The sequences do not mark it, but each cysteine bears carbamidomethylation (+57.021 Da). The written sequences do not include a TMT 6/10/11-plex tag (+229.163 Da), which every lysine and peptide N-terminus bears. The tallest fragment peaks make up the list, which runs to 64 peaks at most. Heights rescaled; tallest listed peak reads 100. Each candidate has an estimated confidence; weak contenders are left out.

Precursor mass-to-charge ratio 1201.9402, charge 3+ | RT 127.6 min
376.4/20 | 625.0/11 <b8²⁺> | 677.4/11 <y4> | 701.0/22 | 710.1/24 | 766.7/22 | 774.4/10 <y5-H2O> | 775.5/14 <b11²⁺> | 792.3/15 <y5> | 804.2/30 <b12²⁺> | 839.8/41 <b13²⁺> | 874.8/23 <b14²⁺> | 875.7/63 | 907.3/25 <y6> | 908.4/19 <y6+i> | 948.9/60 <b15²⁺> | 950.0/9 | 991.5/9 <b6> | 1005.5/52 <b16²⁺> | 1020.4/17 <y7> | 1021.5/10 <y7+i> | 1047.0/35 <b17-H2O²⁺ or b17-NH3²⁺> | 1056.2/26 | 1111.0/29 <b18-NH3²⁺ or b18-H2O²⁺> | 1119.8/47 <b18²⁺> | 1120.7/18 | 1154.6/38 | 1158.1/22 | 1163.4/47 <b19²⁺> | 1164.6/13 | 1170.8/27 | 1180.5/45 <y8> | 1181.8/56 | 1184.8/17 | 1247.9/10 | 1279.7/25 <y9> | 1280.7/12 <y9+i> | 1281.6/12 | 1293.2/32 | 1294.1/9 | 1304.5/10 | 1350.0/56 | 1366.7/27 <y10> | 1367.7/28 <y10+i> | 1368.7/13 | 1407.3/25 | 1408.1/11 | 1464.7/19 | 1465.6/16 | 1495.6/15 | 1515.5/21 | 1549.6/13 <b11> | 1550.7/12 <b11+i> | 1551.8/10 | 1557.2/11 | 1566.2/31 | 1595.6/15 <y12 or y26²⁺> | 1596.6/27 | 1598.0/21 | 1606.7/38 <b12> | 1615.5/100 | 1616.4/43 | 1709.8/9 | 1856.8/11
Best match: GQFHEYQESTIGAAFLTQSVCLDDTTVK
Assignment confidence: 0.99
Modified residues: only the fixed ones; Elemental formula: C153[13C]8H249N37[15N]2O52S; Calculated mass: 3602.7969 Da; Explained intensity: 45%; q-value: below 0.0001; Source protein: Ras-related protein Rab-5B (Rab5b, P61021); Protein positions: 43-70; Organism: Mus musculus; Neutral mass: 3602.799 Da

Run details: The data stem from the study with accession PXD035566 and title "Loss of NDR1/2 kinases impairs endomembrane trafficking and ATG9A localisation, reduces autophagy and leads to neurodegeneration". Origin (species): Mus musculus. The study asks how loss of the kinases NDR1 and NDR2 in neurons affects brain proteostasis, endocytosis and autophagy. Hippocampi from five neuron-specific Ndr1/2 double knockout mice and five control littermates at postnatal day 20 were TMT 10-plex labelled and analysed for total proteome and phosphoproteome. Only two runs are deposited: one high-pH fraction of the total proteome acquired with two fragmentation methods. Proteins were subjected to digestion with trypsin. Fragmentation: CID; instrument: Orbitrap Eclipse. Fragments were measured at unit resolution, so match them within 0.5 m/z.